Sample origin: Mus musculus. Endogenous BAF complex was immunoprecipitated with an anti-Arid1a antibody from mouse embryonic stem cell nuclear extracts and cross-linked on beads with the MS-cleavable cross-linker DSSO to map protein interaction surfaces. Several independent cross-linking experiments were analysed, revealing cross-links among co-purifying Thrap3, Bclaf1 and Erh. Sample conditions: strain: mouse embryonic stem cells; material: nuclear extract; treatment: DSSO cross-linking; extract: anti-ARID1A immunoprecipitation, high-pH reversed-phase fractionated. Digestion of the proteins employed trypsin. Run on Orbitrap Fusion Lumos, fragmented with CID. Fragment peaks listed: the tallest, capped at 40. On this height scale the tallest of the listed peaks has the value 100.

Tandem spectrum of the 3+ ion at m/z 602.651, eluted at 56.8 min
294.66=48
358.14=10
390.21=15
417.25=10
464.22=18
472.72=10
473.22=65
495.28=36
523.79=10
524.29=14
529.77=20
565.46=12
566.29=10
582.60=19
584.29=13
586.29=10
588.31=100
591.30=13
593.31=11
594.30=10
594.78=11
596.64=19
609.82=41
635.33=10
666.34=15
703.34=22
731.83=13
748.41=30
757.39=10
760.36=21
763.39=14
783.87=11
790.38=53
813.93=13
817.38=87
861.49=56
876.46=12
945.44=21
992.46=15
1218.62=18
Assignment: IIKDFMIQGGDPTGTGR
ID confidence: good
Modified residues: none
Elemental formula: C78H128N22O25S
Calculated monoisotopic mass: 1804.9142 Da
Taxon: Mus musculus
Labelled peaks: 294.66 -> y6^2+, 358.14 -> internal QGGD, 390.21 -> y4, 464.22 -> y10-18^2+, 473.22 -> y10^2+, 495.28 -> b8^2+, 523.79 -> b9^2+, 529.77 -> y11^2+, 586.29 -> y12-18^2+, 588.31 -> y6, 596.64 -> p-18^3+, 609.82 -> b11^2+, 703.34 -> y7, 748.41 -> b6, 760.36 -> y8, 790.38 -> y15^2+, 817.38 -> y9, 861.49 -> b7, 945.44 -> y10, 1218.62 -> b11